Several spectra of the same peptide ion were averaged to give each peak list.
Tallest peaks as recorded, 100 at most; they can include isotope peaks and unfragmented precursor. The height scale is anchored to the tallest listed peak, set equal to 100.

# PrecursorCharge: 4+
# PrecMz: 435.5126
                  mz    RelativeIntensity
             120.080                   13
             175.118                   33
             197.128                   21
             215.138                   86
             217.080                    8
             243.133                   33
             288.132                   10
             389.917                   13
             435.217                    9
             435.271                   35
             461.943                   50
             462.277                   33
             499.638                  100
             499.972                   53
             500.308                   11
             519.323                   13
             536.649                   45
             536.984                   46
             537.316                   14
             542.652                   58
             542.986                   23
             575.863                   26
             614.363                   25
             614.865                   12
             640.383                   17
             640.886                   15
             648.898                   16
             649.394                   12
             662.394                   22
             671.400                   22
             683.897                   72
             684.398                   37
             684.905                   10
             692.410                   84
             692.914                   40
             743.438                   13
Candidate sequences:
  IEISELNRVIQRLR | 90%
Modified residues: none | Elemental formula: C75H135N25O22 | Backbone bonds with an ion: 6 of 13 | Protein: Keratin, type II cytoskeletal 1 (KRT1, P04264) | Location: 396-409 | Protein's organism: Homo sapiens | Residues the ladder does not order: L6-L13
What each peak is: 175.12 [y1 +R]; 389.92 [y9+++]; 648.90 [y10++ +E]; 692.41 [y11++ +S]; 461.94 [y11+++]; 499.64 [y12+++ +I]; 542.65 [y13+++ +E]; 243.13 [b2 +IE]; 519.32 [y8-NH3++]; 575.86 [y9-NH3++]; 640.38 [y10-NH3++]; 683.90 [y11-NH3++]; 215.14 [a2]; 217.08 [SE internal]; 462.28 [y11+++ iso1]; 499.97 [y12+++ iso1]; 500.31 [y12+++ iso2]; 542.99 [y13+++ iso1]; 640.89 [y10-NH3++ iso1]; 649.39 [y10++ iso1]; 684.40 [y11-NH3++ iso1]; 684.91 [y11-NH3++ iso2]; 692.91 [y11++ iso1]

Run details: This sample is of Homo sapiens origin. Dissociation method: HCD.